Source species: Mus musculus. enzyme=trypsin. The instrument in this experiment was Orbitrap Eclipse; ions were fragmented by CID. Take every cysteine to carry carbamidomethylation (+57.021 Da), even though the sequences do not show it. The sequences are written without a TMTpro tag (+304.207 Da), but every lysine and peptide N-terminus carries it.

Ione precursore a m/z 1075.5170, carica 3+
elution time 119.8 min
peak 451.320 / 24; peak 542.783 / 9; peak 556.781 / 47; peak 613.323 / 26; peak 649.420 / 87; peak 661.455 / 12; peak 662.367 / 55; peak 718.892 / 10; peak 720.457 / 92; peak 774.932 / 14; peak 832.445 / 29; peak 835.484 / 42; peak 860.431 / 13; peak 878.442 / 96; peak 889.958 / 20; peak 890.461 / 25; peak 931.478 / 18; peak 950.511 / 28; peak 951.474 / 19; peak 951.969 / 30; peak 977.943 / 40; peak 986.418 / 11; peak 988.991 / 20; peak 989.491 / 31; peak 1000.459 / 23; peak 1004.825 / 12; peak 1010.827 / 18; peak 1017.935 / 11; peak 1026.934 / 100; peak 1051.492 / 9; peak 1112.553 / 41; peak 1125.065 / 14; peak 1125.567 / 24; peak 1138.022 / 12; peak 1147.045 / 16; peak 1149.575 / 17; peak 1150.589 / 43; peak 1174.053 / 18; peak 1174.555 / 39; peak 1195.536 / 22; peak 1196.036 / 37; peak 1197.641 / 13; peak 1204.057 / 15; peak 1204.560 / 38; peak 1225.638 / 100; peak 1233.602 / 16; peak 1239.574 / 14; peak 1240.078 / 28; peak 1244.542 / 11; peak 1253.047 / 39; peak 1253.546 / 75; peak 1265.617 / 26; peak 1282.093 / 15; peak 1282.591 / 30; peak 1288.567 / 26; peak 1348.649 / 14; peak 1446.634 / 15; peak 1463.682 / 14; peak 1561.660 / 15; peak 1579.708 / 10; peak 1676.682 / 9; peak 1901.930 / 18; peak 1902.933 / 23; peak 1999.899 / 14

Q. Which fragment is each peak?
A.
y1	451.320
b7++	556.781
b8++	613.323
y3	649.420
b3	662.367
y4	720.457
b11++	774.932
b12++	832.445
y5	835.484
b5-H2O	860.431
b5	878.442
b13++	889.958
b13++ iso1	890.461
b14-H3PO4++	931.478
y6	950.511
y15-H3PO4++	951.474
y15-H3PO4++ iso1	951.969
b15-H3PO4++	988.991
b15-H3PO4++ iso1	989.491
y15++	1000.459
b7	1112.553
y18-H3PO4++	1125.065
y18-H3PO4++ iso1	1125.567
b17++	1138.022
y8	1150.589
y18++	1174.053
y18++ iso1	1174.555
b18++	1195.536
b18++ iso1	1196.036
a8	1197.641
b19-H3PO4++	1204.057
b19-H3PO4++ iso1	1204.560
b8	1225.638
b20-H3PO4++	1239.574
b20-H3PO4++ iso1	1240.078
b19++	1253.047
b19++ iso1	1253.546
y9	1265.617
y20++	1282.093
y20++ iso1	1282.591
b20++	1288.567
y10-H3PO4	1348.649
y10	1446.634
y11-H3PO4	1463.682
y11	1561.660
y12	1676.682
y15-H3PO4	1901.930
y15-H3PO4 iso1	1902.933
y15	1999.899

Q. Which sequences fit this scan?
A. IEDSEPHIPLIDDT(+79.97)DAEDDAPTK (secure)

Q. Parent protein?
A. Plasma membrane calcium-transporting ATPase 1 (Atp2b1, G5E829), residues 1152 to 1174.

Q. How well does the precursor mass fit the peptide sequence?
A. -0.5 ppm, based on a calculated m/z of 1075.5175.

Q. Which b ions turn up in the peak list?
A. b3, b5, b7, b8, b11, b12, b13, b17, b18, b19 and b20.